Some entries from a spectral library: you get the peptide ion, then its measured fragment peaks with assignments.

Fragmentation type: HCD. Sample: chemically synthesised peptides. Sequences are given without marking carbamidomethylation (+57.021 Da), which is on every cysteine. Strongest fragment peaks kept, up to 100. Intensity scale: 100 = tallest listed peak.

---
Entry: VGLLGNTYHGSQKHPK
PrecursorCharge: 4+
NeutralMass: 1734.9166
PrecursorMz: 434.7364
peakList:
  110.071: 45  # imm(H)
  115.086: 7
  120.081: 19
  127.050: 5
  127.087: 5
  129.102: 100  # a2
  130.086: 22  # y1-NH3
  131.081: 10
  136.076: 23  # imm(Y)
  141.102: 7
  143.118: 87  # GL-CO internal
  147.113: 37  # y1
  155.082: 9
  156.077: 6
  157.097: 18  # b2
  157.134: 9
  159.076: 8
  169.097: 4
  171.076: 4
  171.113: 28  # GL internal
  172.072: 5  # GN internal
  173.128: 8
  175.119: 13
  183.149: 7
  185.093: 4
  185.165: 6
  199.181: 23
  201.123: 5
  204.134: 5
  216.098: 4  # NT internal
  225.159: 4
  226.118: 8
  226.155: 26  # y2-H2O
  231.124: 11
  235.120: 10  # HP internal
  237.124: 6
  240.134: 8
  244.165: 96  # y2
  255.109: 6  # GNT-H2O internal
  258.146: 7
  270.182: 11  # b3
  273.118: 9  # GNT internal
  275.207: 5
  345.204: 5
  363.212: 6  # y3-H2O
  363.746: 10
  375.195: 4
  381.226: 17  # y3
  407.731: 4
  416.213: 5
  427.207: 6
  428.895: 4
  440.216: 4
  450.741: 5  # y8-H2O++
  451.243: 6
  459.749: 30  # y8++
  460.245: 10
  465.237: 5
  468.754: 10
  474.268: 5
  489.605: 12
  520.265: 21
  523.761: 5
  527.302: 14
  538.272: 11
  541.282: 13  # y9++
  545.249: 12
  546.752: 11
  573.240: 9
  591.805: 21  # y10++
  594.297: 4
  602.318: 8
  602.769: 9
  603.293: 13
  613.294: 4
  637.369: 5
  639.815: 5  # y11-H2O++
  640.316: 9  # y11-NH3++
  648.827: 15  # y11++
  657.321: 18
  659.823: 7
  668.331: 17  # y12-H2O++
  668.832: 19  # y12-NH3++
  677.336: 80  # y12++
  686.329: 5
  724.404: 6  # y6
  724.873: 9  # y13-H2O++
  725.375: 15  # y13-NH3++
  733.881: 44  # y13++
  772.438: 10
  781.434: 30  # y7
  918.491: 22  # y8
  921.425: 4
  973.445: 8
  975.459: 4
  1081.537: 4
  1082.518: 4  # b11-NH3
  1092.494: 25
  1179.597: 5
  1205.575: 13
Posterior probability: 99%

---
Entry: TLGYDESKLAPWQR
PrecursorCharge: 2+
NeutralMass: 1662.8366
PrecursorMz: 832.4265
peakList:
  101.071: 2  # imm(Q)
  129.102: 18
  136.076: 21  # imm(Y)
  142.123: 2
  143.118: 4  # LG-CO internal
  158.093: 2  # y1-NH3
  159.092: 2  # imm(W)
  169.133: 2
  171.113: 2  # LG internal
  175.119: 22  # y1
  185.165: 2
  187.144: 100  # a2
  193.097: 17  # GY-CO internal
  198.124: 2  # SK-H2O internal
  215.139: 36  # b2
  216.134: 12  # SK internal
  217.081: 3  # ES internal
  221.092: 10  # GY internal
  245.076: 13  # DE internal
  251.103: 2  # YD-CO internal
  254.150: 4  # b3-H2O
  256.145: 4  # PW-CO internal
  268.139: 2
  269.125: 3
  272.161: 29  # b3
  279.097: 8  # YD internal
  284.138: 10  # PW internal
  286.151: 9  # y2-NH3
  303.177: 6  # y2
  309.156: 2
  311.207: 2
  314.098: 2  # DES-H2O internal
  315.145: 2  # WQ internal
  327.167: 2
  332.109: 6  # DES internal
  336.119: 18  # GYD internal
  355.175: 2  # APW internal
  372.141: 3
  400.255: 2  # SKLA internal
  407.229: 5
  408.142: 4  # YDE internal
  412.198: 9  # PWQ internal
  429.224: 2
  437.164: 3
  440.252: 4
  442.191: 2
  449.207: 4  # LGYD internal
  449.769: 2  # y7++
  455.204: 2
  460.208: 2
  465.161: 6  # GYDE internal
  472.232: 4  # y3-NH3
  483.236: 2  # APWQ internal
  486.230: 2
  489.257: 6  # y3
  493.284: 3  # y8++
  526.277: 4
  532.238: 3  # b5-H2O
  534.185: 2
  548.804: 2  # y9-H2O++
  550.249: 3  # b5
  552.180: 3
  555.282: 3
  568.301: 2  # y4-H2O
  569.283: 23  # y4-NH3
  586.310: 90  # y4
  615.321: 3  # y10++
  639.339: 3
  640.319: 8  # y5-NH3
  644.338: 3
  657.347: 70  # y5
  661.288: 2  # b6-H2O
  662.284: 2
  680.288: 2
  718.343: 2
  725.358: 9  # y12++
  770.430: 64  # y6
  775.360: 5
  781.899: 2  # y13++
  782.406: 2  # y13++ isotope
  793.371: 6
  799.351: 2
  864.409: 5
  881.497: 3  # y7-NH3
  898.529: 25  # y7
  967.559: 3  # y8-H2O
  968.528: 3  # y8-NH3
  985.558: 43  # y8
  989.490: 5  # b9-H2O
  1007.495: 3  # b9
  1078.549: 2  # b10
  1096.593: 5  # y9-H2O
  1114.599: 26  # y9
  1211.622: 3  # y10-H2O
  1212.610: 3  # y10-NH3
  1229.627: 31  # y10
  1392.696: 6  # y11
  1431.699: 2  # y12-H2O
  1432.703: 3  # y12-H2O isotope
  1449.713: 29  # y12
Posterior probability: 99%